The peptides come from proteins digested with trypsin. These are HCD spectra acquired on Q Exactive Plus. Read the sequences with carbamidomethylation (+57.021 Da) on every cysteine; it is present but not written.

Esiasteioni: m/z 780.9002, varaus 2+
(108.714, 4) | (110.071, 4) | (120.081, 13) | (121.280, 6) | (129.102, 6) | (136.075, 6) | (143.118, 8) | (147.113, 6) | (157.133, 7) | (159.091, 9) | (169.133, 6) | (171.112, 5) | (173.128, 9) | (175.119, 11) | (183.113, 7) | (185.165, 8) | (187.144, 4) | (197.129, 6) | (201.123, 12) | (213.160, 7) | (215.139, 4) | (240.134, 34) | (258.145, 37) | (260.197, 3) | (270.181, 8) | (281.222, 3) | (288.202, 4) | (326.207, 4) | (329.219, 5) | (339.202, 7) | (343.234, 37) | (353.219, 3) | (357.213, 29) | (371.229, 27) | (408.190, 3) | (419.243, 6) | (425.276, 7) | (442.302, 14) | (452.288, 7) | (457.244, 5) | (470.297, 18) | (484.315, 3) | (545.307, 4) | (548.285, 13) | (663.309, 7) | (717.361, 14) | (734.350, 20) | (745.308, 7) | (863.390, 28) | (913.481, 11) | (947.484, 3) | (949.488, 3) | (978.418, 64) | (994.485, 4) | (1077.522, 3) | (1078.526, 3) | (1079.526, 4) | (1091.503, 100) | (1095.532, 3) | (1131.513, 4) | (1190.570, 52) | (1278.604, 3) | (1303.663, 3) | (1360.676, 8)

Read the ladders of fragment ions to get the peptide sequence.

The precursor ion (m/z 780.9002, charge 2+) has a neutral mass of 1559.786 Da.

y-ion series, C-terminus onward, starting at 19.018 (water plus a proton):
y1 175.119: +156.101 = R
y2 288.202: +113.083 = L/I
y3 419.243: +131.041 = M
y4 548.285: +129.042 = E
y5 663.309: +115.024 = D
y6 734.350: +71.041 = A
y7 863.390: +129.040 = E
y8 978.418: +115.028 = D
y9 1091.503: +113.085 = L/I
y10 1190.570: +99.067 = V
y11 1303.663: +113.093 = L/I
y12 1360.676: +57.013 = G
Mass difference, last y ion to MH+: 200.12 = a gap consistent with L/I + S, or T + V

b ladder as read from the N-terminus, with a proton (1.007) as the base:
b2 201.123: +200.116 = a gap consistent with L/I + S, or T + V
b3 258.145: +57.022 = G
b4 371.229: +113.084 = L/I
b5 470.297: +99.068 = V

Reading, N- to C-terminus: [200.116 Da]GLVLDEADEMLR (unresolved stretches are given as masses). Each L may be isoleucine.

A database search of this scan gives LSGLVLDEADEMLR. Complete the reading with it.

200.116: LS, 200.116 by calculation
Calculated mass 1559.787 Da; observed 1559.786 Da.

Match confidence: 0.99
What each peak is:
mz,ion
175.12,y1
288.20,y2
419.24,y3
548.29,y4
663.31,y5
734.35,y6
863.39,y7
978.42,y8
1091.50,y9
1190.57,y10
1303.66,y11
1360.68,y12
201.12,b2
258.15,b3
371.23,b4
470.30,b5
183.11,b2-H2O
240.13,b3-H2O
353.22,b4-H2O
452.29,b5-H2O
173.13,a2
343.23,a4
442.30,a5
143.12,int GL-CO
171.11,int GL
185.17,int LV-CO
213.16,int LV
270.18,int GLV
357.21,int SGLV